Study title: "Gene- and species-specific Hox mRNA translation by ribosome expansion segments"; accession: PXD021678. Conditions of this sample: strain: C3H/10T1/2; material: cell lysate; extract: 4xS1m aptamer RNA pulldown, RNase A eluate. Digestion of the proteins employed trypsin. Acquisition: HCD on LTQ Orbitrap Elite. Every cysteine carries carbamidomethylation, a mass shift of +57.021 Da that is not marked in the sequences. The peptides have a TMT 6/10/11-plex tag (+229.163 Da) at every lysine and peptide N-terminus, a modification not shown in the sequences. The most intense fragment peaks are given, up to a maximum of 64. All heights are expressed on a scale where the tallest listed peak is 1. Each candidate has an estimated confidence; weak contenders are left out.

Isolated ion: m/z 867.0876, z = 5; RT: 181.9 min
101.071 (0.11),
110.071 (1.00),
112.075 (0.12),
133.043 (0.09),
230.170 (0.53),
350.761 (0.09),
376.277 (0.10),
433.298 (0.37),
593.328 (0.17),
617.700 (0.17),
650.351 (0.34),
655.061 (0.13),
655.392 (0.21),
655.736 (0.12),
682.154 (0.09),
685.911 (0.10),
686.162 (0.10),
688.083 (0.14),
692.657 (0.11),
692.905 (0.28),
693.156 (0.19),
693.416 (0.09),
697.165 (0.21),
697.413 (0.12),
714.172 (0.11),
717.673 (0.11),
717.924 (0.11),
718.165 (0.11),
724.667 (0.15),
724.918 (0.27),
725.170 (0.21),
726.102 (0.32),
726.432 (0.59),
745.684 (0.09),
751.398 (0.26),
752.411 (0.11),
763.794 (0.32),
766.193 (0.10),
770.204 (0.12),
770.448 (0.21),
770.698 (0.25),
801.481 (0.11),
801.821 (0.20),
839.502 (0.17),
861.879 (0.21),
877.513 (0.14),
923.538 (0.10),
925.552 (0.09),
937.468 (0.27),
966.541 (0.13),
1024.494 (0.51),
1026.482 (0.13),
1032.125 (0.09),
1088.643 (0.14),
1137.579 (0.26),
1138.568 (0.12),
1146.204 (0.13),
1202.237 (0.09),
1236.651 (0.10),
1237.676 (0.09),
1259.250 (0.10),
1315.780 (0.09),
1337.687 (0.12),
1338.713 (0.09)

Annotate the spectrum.
- y1, 376.277
- y2, 433.298
- y3, 593.328
- y4, 650.351
- y5, 751.398
- y7, 937.468
- y8, 1024.494
- y9, 1137.579
- y10, 1236.651
- y11, 1337.687
- b2++, 350.761
- b10++, 925.552
- b11+++, 655.061
- b12+++, 688.083
- b13++, 1088.643
- b13+++, 726.102
- b14+++, 763.794
- b15+++, 801.481
- b16+++, 839.502
- b17++, 1315.780
- b17+++, 877.513
- imm. Q, 101.071
- imm. H, 110.071
- imm. C(cam), 133.043
- cleaved tag, 230.170
- b11+++ M+1, 655.392
- b13+++ M+1, 726.432
- b15+++ M+1, 801.821

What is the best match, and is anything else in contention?
KLPSYGMQKELVNLINNHQVTVISGETGCGK
Conf.: 99%

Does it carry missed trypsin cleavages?
Yes; the enzyme missed 2, after K1 and K9.

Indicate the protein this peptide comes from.
ATP-dependent DNA/RNA helicase DHX36 (Dhx36, Q8VHK9), residues 199 to 229.